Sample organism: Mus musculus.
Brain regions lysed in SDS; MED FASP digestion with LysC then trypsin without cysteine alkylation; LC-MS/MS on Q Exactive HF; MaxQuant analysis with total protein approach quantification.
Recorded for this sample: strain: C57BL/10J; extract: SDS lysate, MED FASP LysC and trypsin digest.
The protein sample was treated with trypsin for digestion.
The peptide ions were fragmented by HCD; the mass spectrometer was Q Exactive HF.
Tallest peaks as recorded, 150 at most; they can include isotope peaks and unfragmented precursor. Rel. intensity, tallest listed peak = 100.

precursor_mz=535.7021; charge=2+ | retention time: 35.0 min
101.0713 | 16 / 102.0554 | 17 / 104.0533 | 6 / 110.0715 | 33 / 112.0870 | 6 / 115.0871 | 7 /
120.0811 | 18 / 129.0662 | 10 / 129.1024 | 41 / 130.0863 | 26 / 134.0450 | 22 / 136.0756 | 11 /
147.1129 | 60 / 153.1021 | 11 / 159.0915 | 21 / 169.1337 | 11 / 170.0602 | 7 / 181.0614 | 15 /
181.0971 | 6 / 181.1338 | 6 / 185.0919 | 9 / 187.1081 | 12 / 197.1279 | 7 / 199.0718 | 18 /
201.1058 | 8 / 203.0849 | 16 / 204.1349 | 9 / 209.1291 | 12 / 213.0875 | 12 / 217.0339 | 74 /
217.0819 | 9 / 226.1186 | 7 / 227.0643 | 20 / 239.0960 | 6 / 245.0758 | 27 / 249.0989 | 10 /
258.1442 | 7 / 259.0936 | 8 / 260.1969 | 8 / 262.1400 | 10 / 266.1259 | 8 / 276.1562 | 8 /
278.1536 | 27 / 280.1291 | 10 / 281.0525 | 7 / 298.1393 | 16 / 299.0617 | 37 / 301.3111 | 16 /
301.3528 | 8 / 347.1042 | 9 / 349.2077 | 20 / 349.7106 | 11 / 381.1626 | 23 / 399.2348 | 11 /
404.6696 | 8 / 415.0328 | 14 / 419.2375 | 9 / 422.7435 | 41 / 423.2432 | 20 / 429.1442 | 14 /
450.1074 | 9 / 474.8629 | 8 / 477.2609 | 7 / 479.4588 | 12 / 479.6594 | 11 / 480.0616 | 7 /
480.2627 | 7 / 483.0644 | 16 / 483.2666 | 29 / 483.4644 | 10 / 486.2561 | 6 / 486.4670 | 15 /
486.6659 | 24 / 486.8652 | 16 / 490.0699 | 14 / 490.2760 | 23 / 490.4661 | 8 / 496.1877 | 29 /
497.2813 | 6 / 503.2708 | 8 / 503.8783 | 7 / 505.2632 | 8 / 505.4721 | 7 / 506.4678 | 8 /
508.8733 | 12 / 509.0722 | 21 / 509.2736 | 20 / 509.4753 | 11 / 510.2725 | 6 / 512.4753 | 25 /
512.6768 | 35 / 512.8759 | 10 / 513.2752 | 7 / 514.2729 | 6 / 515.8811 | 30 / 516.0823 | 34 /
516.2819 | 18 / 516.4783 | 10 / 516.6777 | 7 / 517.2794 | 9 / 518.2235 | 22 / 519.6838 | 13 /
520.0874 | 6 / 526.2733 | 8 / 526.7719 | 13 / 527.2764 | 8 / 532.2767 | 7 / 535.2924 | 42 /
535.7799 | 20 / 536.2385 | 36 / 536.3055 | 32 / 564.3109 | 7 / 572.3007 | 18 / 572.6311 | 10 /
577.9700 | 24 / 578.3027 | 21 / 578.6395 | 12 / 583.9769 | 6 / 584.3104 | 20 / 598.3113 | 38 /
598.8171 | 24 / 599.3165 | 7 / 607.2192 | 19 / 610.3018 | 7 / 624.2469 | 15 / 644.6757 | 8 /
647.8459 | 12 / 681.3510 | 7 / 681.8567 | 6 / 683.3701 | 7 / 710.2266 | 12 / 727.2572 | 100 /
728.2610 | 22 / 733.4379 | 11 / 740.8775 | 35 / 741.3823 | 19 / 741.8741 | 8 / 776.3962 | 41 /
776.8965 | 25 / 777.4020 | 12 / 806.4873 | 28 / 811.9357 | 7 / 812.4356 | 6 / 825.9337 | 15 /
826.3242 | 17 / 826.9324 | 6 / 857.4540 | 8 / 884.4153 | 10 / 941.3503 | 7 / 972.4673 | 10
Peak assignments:
147.1129	y1 +K
278.1536	y2 +M
381.1626	y3 +C
496.1877	y4 +D
624.2469	y5 +Q
727.2572	y6 +C
826.3242	y7 +V
941.3503	y8 +D
245.0758	b2 +ED
129.1024	y1-H2O
130.0863	y1-NH3
607.2192	y5-NH3
710.2266	y6-NH3
227.0643	b2-H2O
429.1442	b4-H2O
102.0554	a1
217.0819	a2
347.1042	internal CQD
450.1074	internal CQDC
101.0713	imm(Q)
104.0533	imm(M)
728.2610	y6 iso1
Rank 1: EDVCQDCMK, 99%
Formula: C40H67N11O17S3
Explained intensity: 22%
Backbone bonds with an ion: 8 of 8
Source protein: Prosaposin (Psap, Q61207)
Residues: 194-202
Protein's organism: Mus musculus